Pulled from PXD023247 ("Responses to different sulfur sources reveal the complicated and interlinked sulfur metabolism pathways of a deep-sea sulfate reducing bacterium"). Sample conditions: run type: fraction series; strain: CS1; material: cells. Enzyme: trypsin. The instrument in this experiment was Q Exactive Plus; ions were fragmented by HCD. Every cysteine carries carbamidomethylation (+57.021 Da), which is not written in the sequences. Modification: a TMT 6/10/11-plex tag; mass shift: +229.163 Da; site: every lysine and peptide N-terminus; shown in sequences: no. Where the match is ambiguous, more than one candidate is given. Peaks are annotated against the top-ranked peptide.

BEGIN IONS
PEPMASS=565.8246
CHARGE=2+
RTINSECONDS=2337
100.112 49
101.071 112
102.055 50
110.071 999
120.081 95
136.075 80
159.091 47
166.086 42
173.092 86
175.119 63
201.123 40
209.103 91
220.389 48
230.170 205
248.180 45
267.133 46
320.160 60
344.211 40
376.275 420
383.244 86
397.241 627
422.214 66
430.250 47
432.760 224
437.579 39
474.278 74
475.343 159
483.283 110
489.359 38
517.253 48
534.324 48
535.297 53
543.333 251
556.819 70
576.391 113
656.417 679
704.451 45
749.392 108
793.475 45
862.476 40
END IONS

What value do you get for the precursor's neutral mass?
Neutral mass: 1129.635 Da; formula: (m/z − 1.00728) × 2.

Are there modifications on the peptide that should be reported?
No, none.

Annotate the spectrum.
102.055 → imm(E)
110.071 → imm(H)
120.081 → imm(F)
166.086 → y1
173.092 → internal AT
209.103 → internal HA
230.170 → intact tag
267.133 → y2
320.160 → y3-H2O
397.241 → b5++
430.250 → b2
432.760 → b6++
474.278 → b7-H2O++
483.283 → b7++
543.333 → b3
556.819 → precursor-H2O++
656.417 → b4
793.475 → b5

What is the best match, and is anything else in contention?
- EALLHATF, probability 0.98

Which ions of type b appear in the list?
b2, b3, b4, b5, b6 and b7.